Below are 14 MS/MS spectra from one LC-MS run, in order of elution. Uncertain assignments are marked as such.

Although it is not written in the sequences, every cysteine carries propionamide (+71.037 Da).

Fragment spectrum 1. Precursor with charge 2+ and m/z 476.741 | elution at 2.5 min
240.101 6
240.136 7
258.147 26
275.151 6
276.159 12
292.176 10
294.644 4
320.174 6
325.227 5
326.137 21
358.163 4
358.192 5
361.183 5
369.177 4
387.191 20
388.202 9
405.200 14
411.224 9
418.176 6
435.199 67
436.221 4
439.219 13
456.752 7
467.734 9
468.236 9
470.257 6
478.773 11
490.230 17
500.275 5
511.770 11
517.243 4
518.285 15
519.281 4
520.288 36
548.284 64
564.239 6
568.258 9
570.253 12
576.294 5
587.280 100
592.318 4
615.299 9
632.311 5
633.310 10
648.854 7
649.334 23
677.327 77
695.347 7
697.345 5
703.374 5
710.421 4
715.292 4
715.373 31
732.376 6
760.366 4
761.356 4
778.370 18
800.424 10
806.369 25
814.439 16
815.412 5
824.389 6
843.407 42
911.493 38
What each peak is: 276.159 is y2; 405.200 is y3; 518.285 is y4; 633.310 is y5; 732.376 is y6; 815.412 is y7; 320.174 is b3; 435.199 is b4; 548.284 is b5; 677.327 is b6; 806.369 is b7; 258.147 is y2-H2O; 387.191 is y3-H2O; 500.275 is y4-H2O; 615.299 is y5-H2O; 292.176 is a3; 520.288 is a5; 649.334 is a6; 778.370 is a7; 467.734 is parent-H2O^2+; 468.236 is parent-NH3^2+; 358.163 is internal-DIE; 411.224 is internal-T[-18.0106]VDI
Matches:
- HT[-18.0106]VDIEEK	85%

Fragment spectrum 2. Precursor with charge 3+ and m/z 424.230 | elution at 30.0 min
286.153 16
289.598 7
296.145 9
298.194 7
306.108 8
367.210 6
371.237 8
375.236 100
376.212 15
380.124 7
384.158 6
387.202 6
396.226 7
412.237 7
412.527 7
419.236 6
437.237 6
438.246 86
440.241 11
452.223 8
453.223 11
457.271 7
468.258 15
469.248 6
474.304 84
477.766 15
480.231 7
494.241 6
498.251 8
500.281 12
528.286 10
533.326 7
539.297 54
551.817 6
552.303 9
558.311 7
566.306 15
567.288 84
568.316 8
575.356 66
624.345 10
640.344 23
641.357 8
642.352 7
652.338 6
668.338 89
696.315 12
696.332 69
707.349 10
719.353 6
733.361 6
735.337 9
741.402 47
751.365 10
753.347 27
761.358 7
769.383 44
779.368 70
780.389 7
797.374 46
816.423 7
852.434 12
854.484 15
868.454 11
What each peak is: 375.236 is y3; 474.304 is y4; 575.356 is y5; 551.817 is y9^2+; 438.246 is b4; 567.288 is b5; 696.332 is b6; 797.374 is b7; 779.368 is b7-H2O; 539.297 is a5; 668.338 is a6; 769.383 is a7; 286.153 is internal-RE
Matches:
- [-18.0106]-EGIREETVSLR	60%

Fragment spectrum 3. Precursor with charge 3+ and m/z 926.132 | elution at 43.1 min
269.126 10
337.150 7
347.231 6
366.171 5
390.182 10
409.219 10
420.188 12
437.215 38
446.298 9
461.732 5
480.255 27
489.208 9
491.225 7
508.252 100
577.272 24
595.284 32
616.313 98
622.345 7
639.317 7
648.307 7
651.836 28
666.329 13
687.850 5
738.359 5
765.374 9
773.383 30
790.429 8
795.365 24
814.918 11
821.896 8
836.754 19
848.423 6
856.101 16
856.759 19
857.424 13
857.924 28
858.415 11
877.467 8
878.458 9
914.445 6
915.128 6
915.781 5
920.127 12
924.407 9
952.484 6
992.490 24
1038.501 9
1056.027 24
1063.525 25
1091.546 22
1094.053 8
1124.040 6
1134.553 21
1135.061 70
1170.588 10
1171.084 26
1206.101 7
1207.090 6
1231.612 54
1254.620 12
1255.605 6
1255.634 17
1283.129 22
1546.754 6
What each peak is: no assignments
Matches: none found

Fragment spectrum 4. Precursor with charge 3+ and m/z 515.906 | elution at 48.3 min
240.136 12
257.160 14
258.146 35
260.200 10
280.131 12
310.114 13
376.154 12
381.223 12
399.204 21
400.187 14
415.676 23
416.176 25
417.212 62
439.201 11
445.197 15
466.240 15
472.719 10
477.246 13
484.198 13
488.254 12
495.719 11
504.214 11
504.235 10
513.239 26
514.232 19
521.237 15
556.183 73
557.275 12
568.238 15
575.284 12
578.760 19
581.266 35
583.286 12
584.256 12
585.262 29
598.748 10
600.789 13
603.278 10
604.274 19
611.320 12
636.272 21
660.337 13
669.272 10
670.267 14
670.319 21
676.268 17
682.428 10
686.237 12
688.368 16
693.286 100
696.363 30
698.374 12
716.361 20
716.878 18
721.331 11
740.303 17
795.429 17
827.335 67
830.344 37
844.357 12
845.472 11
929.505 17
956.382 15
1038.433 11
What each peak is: 521.237 is y4; 636.272 is y5; 693.286 is y6; 830.344 is y7; 415.676 is y7^2+; 600.789 is y11^2+; 603.278 is b6; 716.361 is b7; 513.239 is b10^2+; 578.760 is b11^2+; 257.160 is y2-H2O; 258.146 is y2-NH3; 504.214 is y4-NH3; 676.268 is y6-NH3; 514.232 is b5-H2O; 585.262 is b6-H2O; 504.235 is b10-H2O^2+; 575.284 is a6; 688.368 is a7; 310.114 is internal-HGD; 417.212 is internal-FT[-18.0106]VS; 416.176 is y7^2+ M+1
Matches:
- DFT[-18.0106]VSALHGDMDQK	50%
- D[-18.0106]FTVSALHGDMDQK	35%
Same sequence; the site is what is uncertain.

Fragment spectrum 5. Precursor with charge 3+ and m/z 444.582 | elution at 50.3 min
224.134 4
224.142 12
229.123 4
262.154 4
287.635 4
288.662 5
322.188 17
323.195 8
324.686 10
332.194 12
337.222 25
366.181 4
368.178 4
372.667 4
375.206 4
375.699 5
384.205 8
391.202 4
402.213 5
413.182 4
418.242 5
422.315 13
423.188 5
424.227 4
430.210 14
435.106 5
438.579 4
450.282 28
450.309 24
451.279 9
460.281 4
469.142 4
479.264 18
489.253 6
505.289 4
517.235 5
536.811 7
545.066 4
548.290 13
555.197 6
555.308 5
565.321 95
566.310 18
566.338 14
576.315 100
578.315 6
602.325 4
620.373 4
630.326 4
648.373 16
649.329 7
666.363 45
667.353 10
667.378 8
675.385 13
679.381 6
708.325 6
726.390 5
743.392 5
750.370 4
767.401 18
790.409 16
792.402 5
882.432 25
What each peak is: 322.188 is y2; 450.282 is y3; 666.363 is y5; 767.401 is y6; 384.205 is y6^2+; 489.253 is y8^2+; 548.290 is y4-NH3; 649.329 is y5-NH3; 750.370 is y6-NH3; 375.206 is y6-H2O^2+; 375.699 is y6-NH3^2+; 224.142 is b2-H2O; 337.222 is b3-H2O; 450.309 is b4-H2O; 648.373 is b6-H2O; 438.579 is parent-H2O^3+
Matches:
- QLLLD[-18.0106]TTDKFR	45%

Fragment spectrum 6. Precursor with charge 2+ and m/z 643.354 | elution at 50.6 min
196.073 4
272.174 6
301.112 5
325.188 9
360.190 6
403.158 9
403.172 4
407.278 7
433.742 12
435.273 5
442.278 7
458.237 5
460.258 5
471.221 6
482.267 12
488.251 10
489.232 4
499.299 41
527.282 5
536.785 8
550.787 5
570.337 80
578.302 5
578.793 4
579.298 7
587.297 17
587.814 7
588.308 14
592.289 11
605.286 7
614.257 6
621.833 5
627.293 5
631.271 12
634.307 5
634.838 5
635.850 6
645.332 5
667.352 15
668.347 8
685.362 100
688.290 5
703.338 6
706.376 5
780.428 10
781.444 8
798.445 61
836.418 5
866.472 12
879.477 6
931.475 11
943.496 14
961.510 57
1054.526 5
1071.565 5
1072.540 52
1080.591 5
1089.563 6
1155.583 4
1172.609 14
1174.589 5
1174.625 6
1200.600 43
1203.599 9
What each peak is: 272.174 is y2; 442.278 is y4; 499.299 is y5; 570.337 is y6; 685.362 is y7; 798.445 is y8; 961.510 is y9; 1089.563 is y10; 1172.609 is y11; 325.188 is b3; 488.251 is b4; 482.267 is y5-NH3; 667.352 is y7-H2O; 780.428 is y8-H2O; 943.496 is y9-H2O; 1071.565 is y10-H2O; 1072.540 is y10-NH3; 1155.583 is y11-NH3; 471.221 is b4-NH3; 460.258 is a4; 634.838 is parent-NH3^2+; 301.112 is internal-DAGG
Matches:
- IT[-18.0106]QYLDAGGIPR	90%

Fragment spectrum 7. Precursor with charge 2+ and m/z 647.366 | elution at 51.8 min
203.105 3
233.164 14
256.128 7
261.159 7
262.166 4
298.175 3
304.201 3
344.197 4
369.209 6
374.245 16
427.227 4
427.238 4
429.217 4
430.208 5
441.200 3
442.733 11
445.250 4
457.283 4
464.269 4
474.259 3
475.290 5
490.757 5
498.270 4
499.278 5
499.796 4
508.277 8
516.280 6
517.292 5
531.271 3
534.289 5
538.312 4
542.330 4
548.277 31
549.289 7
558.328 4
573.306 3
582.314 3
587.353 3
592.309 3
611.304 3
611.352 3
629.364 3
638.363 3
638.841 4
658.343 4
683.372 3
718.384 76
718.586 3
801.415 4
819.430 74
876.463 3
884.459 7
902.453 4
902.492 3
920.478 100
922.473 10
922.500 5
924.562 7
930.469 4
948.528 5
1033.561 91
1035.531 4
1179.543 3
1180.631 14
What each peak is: 548.277 is y5; 718.384 is y7; 819.430 is y8; 920.478 is y9; 1033.561 is y10; 1180.631 is y11; 261.159 is b2; 374.245 is b3; 475.290 is b4; 429.217 is y4-H2O; 430.208 is y4-NH3; 801.415 is y8-H2O; 508.277 is y10-H2O^2+; 457.283 is b4-H2O; 558.328 is b5-H2O; 629.364 is b6-H2O; 233.164 is a2; 638.841 is parent-NH3^2+
Matches:
- IFLTTAVTNSAR	99%

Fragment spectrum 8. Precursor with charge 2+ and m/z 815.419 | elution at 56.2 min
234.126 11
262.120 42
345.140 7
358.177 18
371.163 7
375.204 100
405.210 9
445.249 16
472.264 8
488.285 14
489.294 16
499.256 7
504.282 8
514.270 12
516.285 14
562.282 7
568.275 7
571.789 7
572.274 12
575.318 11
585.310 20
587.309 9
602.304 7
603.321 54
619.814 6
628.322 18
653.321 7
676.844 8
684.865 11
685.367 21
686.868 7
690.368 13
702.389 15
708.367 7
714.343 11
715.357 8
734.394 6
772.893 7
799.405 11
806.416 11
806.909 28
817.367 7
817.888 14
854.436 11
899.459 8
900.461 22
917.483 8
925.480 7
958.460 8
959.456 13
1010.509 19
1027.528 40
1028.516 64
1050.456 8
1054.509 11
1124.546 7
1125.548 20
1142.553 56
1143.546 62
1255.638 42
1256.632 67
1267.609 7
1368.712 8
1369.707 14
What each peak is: 445.249 is y4; 516.285 is y5; 702.389 is y7; 899.459 is y9; 514.270 is y10^2+; 1142.553 is y11; 571.789 is y11^2+; 1255.638 is y12; 628.322 is y12^2+; 1368.712 is y13; 684.865 is y13^2+; 262.120 is b2; 375.204 is b3; 488.285 is b4; 603.321 is b5; 1027.528 is b9; 1256.632 is b12; 499.256 is y5-NH3; 685.367 is y7-NH3; 799.405 is y8-NH3; 1124.546 is y11-H2O; 1125.548 is y11-NH3; 619.814 is y12-NH3^2+; 358.177 is b3-NH3; 585.310 is b5-H2O; 714.343 is b6-NH3; 1010.509 is b9-NH3; 234.126 is a2; 575.318 is a5; 806.416 is parent-H2O^2+; 806.909 is parent-NH3^2+; 1369.707 is y13 M+1
Matches:
- NFILDQT[-18.0106]NVSAAAQR	75%
- NFILD[-18.0106]QTNVSAAAQR	10%
Same sequence; the site is what is uncertain.

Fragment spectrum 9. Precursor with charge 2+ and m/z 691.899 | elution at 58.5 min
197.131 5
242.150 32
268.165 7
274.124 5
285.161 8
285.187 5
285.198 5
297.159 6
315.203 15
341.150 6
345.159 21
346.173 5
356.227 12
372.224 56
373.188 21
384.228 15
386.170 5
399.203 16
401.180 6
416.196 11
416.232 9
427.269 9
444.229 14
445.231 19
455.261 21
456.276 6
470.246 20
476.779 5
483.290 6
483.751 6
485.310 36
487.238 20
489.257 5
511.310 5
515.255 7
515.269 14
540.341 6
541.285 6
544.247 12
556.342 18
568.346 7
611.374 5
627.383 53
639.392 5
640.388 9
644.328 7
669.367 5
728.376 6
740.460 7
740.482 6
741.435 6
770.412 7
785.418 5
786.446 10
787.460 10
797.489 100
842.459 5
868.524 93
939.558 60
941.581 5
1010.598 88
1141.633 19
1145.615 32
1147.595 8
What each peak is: 315.203 is y3; 372.224 is y4; 485.310 is y5; 556.342 is y6; 627.383 is y7; 740.460 is y8; 797.489 is y9; 868.524 is y10; 939.558 is y11; 1010.598 is y12; 1141.633 is y13; 242.150 is b3; 373.188 is b4; 444.229 is b5; 515.269 is b6; 416.232 is a5; 268.165 is internal-IGP; 274.124 is internal-MAA; 345.159 is internal-MAAA
Matches:
- AAVMAAAGIAAIGPAK	99%

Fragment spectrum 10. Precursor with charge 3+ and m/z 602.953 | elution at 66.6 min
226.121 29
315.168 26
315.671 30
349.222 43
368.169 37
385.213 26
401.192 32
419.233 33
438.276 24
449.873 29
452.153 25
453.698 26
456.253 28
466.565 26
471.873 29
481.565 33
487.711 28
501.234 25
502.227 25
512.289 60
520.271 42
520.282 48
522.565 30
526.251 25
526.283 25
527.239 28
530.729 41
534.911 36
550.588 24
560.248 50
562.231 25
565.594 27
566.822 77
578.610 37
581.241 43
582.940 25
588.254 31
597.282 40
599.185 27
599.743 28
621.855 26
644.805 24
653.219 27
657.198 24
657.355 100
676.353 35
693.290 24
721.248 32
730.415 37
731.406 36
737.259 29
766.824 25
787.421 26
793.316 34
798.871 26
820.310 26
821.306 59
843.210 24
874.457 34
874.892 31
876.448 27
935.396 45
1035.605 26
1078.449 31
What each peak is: 419.233 is y4; 520.271 is y5; 730.415 is y7; 787.421 is y8; 874.457 is y9; 798.871 is y15^2+; 438.276 is b4; 820.310 is b7; 315.168 is y3-NH3; 385.213 is y8-H2O^2+; 597.282 is parent-NH3^3+
Matches:
- LPQVAEEISGPLTSANK with an iron(III) ion in place of three protons (+52.911 Da) (unlocalised)	90%

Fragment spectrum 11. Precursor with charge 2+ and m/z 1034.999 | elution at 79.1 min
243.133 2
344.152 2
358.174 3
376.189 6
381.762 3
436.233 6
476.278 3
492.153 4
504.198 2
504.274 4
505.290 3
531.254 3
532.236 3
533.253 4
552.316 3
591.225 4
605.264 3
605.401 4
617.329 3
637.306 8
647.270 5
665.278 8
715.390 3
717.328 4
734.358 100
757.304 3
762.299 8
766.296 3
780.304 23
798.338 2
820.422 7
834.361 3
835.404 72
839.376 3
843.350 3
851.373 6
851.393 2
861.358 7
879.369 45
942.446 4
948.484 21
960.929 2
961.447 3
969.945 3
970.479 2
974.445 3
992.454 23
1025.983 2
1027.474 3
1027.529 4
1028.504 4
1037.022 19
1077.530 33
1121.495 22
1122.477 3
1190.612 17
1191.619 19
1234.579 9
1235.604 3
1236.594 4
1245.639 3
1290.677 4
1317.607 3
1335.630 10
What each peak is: no assignments
Matches: no confident match

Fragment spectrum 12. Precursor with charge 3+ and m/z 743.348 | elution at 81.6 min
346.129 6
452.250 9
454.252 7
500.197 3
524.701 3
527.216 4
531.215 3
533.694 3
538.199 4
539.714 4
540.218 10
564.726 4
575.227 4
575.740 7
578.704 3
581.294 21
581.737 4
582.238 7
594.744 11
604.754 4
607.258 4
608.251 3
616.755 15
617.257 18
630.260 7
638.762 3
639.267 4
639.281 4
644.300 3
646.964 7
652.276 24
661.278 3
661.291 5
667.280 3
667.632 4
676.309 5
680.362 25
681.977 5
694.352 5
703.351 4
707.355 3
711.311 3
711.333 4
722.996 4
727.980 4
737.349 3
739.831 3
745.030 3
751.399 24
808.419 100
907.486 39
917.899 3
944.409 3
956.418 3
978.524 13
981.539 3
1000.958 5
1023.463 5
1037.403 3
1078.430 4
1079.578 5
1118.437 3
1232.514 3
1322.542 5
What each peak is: 452.250 is y4; 581.294 is y5; 680.362 is y6; 751.399 is y7; 808.419 is y8; 907.486 is y9; 454.252 is y9^2+; 978.524 is y10; 1079.578 is y11; 681.977 is y20^3+; 1078.430 is b10; 1232.514 is b12-H2O; 737.349 is parent-H2O^3+
Matches:
- LAPITSDPTEATAVGAVEASFK with an iron(III) ion in place of three protons (+52.911 Da) (unlocalised)	40%

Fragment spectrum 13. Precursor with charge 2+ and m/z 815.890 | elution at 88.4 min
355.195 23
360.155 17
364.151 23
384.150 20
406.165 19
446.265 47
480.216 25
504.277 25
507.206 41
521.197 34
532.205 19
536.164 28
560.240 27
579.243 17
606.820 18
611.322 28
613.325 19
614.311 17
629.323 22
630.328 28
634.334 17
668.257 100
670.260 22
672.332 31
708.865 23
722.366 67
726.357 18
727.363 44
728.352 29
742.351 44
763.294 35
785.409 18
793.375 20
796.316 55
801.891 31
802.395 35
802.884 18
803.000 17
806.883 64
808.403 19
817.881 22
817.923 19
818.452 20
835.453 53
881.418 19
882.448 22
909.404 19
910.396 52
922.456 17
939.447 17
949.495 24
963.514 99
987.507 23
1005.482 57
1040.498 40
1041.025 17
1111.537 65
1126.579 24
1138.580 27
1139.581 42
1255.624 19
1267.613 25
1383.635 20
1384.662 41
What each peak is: no assignments
Matches: none found

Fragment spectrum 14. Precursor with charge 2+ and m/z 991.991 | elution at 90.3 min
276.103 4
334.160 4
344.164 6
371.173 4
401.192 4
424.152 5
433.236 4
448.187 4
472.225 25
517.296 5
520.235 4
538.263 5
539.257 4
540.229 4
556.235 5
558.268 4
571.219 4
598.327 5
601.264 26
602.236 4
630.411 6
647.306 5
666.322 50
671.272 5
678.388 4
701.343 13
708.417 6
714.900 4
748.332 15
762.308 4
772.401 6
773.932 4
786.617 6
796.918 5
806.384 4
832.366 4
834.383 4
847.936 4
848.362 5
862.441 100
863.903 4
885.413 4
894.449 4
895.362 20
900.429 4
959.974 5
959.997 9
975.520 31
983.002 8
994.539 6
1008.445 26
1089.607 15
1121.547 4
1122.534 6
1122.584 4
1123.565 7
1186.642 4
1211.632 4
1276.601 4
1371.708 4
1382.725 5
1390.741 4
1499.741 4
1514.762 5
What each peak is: 538.263 is y4; 666.322 is y6; 862.441 is y8; 975.520 is y9; 1382.725 is y12; 344.164 is b3; 472.225 is b4; 601.264 is b5; 748.332 is b6; 895.362 is b7; 1008.445 is b8; 1121.547 is b9; 983.002 is parent-H2O^2+; 424.152 is internal-EFM[+15.9949]
Matches:
- [+27.9949]-LAMQEFM[+15.9949]ILPVGAESFR	90%

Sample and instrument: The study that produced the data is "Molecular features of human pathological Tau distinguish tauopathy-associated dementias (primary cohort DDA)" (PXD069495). Sample species: Homo sapiens. Pathological Tau was isolated from post-mortem brains of people with different tauopathies (Alzheimer disease, familial AD, chronic traumatic encephalopathy, corticobasal degeneration, Pick's disease, progressive supranuclear palsy, dementia with Lewy bodies) and healthy controls to map disease-specific post-translational modifications. This subset holds data-dependent acquisition runs of sarkosyl-insoluble Tau fractions from Alzheimer disease and chronic traumatic encephalopathy cases. Experimental condition: material: cerebral cortex; clinical group: chronic traumatic encephalopathy; extract: sarkosyl-insoluble fraction. Protein digestion was performed with trypsin. The mass spectrometer used for acquisition was timsTOF Pro.